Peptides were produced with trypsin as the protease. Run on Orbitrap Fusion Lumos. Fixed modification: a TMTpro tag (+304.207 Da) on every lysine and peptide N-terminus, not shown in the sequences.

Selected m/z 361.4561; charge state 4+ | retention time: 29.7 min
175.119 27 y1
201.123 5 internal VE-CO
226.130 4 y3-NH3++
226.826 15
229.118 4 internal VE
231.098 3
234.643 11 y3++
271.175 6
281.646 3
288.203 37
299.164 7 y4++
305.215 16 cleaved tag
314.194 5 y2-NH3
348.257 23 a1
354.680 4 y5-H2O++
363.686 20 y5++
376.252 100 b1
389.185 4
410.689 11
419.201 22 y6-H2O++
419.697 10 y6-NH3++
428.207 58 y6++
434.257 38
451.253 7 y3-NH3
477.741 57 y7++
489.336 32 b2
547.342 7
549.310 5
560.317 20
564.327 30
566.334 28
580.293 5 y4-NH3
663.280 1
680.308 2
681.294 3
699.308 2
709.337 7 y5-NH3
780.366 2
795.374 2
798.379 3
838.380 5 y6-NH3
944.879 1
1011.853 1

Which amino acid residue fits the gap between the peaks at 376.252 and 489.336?
They sit 113.084 apart, and that matches leucine or isoleucine (L/I) (residue mass 113.084).

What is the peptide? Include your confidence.
AIVEEEHRR
Match confidence: very strong

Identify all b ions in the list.
b1 and b2.

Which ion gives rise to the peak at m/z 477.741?
The signal at m/z 477.741 corresponds to y7++, namely the last 7 residues (VEEEHRR), charge 2+.